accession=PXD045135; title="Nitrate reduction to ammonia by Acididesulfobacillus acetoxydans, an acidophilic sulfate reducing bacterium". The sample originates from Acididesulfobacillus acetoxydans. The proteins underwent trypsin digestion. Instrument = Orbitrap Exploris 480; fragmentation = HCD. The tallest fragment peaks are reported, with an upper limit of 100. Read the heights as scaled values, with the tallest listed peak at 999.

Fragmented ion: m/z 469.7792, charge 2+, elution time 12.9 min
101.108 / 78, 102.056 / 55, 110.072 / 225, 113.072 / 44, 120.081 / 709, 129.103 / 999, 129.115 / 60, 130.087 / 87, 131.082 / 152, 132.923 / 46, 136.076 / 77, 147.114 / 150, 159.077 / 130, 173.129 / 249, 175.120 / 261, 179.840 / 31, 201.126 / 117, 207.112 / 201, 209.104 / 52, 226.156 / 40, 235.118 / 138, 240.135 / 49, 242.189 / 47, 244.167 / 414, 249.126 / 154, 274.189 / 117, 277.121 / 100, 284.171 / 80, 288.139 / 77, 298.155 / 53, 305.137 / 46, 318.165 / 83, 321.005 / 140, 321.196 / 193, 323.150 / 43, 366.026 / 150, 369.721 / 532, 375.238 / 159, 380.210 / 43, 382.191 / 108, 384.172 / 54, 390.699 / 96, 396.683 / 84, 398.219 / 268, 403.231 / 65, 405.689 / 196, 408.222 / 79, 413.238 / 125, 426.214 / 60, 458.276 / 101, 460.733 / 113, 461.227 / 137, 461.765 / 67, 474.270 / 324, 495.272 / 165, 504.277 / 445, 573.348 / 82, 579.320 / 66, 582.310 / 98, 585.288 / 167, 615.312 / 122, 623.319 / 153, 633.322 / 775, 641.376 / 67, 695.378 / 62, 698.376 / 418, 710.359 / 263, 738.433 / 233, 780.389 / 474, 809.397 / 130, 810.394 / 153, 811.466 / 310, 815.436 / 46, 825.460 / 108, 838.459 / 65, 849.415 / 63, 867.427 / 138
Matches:
1) ISPHFIPK | 0.98
Modified residues: none; Elemental formula: C46H71N11O10; Intensity explained: 39%; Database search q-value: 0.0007; Species: Acididesulfobacillus acetoxydans; Neutral mass: 937.544 Da; Order taken from the database: H4-F5
Ion assignments: 101.108 -> immonium K, 110.072 -> immonium H, 120.081 -> immonium F, 129.103 -> y1-18, 130.087 -> y1-17, 147.114 -> y1, 173.129 -> a2, 201.126 -> b2, 226.156 -> y2-18, 244.167 -> y2, 321.196 -> y5^2, 369.721 -> y6^2, 382.191 -> internal PHF, 398.219 -> internal HFI, 413.238 -> y7^2, 495.272 -> internal PHFI, 582.310 -> b5, 641.376 -> y5, 695.378 -> b6, 738.433 -> y6, 825.460 -> y7
Probable second peptide in the scan: ASFEETVR [z=2] - 159.077 -> b2, 175.120 -> y1, 274.189 -> y2, 375.238 -> y3, 504.277 -> y4, 633.322 -> y5, 780.389 -> y6, 867.427 -> y7